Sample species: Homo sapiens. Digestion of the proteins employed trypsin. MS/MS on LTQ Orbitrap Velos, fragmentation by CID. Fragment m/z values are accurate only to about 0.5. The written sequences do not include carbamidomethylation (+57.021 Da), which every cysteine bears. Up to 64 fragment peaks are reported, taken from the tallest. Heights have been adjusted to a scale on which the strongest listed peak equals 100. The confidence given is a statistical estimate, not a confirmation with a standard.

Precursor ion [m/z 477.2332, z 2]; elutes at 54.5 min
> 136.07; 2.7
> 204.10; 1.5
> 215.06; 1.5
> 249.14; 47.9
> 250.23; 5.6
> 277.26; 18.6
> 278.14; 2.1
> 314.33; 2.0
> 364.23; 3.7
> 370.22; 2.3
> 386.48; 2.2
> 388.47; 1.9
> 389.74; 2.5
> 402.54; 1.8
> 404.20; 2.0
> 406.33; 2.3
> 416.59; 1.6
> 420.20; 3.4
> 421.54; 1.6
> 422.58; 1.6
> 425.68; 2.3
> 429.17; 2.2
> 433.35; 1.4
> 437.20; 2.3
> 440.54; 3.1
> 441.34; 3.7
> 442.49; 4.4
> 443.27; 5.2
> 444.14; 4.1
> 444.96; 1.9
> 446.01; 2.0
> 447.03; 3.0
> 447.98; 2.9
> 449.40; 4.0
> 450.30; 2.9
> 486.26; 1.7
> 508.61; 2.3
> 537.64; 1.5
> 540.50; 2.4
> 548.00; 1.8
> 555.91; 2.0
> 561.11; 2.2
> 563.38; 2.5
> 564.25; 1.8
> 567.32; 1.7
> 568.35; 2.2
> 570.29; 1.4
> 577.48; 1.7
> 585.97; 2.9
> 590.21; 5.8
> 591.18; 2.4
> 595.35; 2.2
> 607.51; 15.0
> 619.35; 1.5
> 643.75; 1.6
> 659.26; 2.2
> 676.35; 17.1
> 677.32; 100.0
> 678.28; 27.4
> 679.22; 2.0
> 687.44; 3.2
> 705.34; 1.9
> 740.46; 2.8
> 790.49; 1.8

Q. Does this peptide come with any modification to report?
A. Yes, it bears a heavy SILAC label on R7.

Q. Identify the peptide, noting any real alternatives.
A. YISFEER(+10)
Conf.: 98%

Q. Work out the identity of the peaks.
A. a2 (249.14), b2 (277.26), y2 (314.33), b3 (364.23), y3 (443.27), y5-H2O (659.26), y5 (677.32), y5 isotope (678.28)

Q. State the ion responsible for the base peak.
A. m/z 677.32: y5, the last 5 residues (SFEER), charge 1+.

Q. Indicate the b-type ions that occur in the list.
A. b2 and b3.

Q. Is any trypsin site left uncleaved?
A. No, none.

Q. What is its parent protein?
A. Four and a half LIM domains protein 2 (FHL2, Q14192), residues 236 to 242.